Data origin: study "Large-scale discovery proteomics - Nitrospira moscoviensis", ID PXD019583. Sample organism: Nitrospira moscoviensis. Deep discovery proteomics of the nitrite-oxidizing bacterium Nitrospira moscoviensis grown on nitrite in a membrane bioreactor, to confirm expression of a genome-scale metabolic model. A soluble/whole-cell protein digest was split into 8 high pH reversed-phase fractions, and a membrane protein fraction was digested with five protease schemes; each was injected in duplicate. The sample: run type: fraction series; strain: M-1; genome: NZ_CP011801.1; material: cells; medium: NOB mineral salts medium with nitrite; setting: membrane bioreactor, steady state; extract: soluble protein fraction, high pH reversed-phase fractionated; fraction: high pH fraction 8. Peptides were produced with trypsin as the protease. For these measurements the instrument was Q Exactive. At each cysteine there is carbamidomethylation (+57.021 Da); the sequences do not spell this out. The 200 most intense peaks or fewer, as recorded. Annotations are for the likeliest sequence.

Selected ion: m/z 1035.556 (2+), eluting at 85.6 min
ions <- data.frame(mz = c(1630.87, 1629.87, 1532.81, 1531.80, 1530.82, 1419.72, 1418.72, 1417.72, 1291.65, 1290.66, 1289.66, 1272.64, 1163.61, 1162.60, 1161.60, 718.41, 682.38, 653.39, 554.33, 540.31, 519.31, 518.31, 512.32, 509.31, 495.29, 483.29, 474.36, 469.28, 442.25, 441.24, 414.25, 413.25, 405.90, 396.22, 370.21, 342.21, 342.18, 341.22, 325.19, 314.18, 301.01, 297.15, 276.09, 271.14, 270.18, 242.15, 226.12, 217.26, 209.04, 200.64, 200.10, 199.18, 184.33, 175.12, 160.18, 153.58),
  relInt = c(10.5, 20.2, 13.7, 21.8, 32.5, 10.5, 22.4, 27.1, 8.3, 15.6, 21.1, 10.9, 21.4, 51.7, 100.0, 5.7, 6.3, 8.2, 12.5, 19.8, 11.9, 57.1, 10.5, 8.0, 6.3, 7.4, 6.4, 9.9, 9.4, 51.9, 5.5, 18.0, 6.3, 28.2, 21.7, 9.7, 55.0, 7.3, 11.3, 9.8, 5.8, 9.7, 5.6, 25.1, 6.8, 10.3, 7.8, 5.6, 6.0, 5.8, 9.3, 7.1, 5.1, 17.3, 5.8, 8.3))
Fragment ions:
m/z 175.12: y1
m/z 518.31: y4
m/z 718.41: y6
m/z 1161.60: y11
m/z 1289.66: y12
m/z 1417.72: y13
m/z 1629.87: y15
m/z 200.10: b3
m/z 271.14: b4
m/z 342.18: b5
m/z 441.24: b6
m/z 540.31: b7
m/z 653.39: b8
m/z 1272.64: y12-NH3
m/z 314.18: a5
m/z 413.25: a6
m/z 512.32: a7
m/z 226.12: internal QP
m/z 242.15: internal LQ
m/z 270.18: internal AVV
m/z 297.15: internal QPA
m/z 341.22: internal VLQ
m/z 370.21: internal LQQ
m/z 414.25: a6+i
m/z 442.25: b6+i
m/z 519.31: y4+i
m/z 1162.60: y11+i
m/z 1163.61: y11+2i
m/z 1290.66: y12+i
m/z 1418.72: y13+i
m/z 1419.72: y13+2i
m/z 1630.87: y15+i
ID: AGAAAVVLQQPAGSMSIPFVR
Posterior probability: 0.99
Theoretical neutral mass: 2069.1092 Da | Matched intensity: 74% | Organism: Nitrospira moscoviensis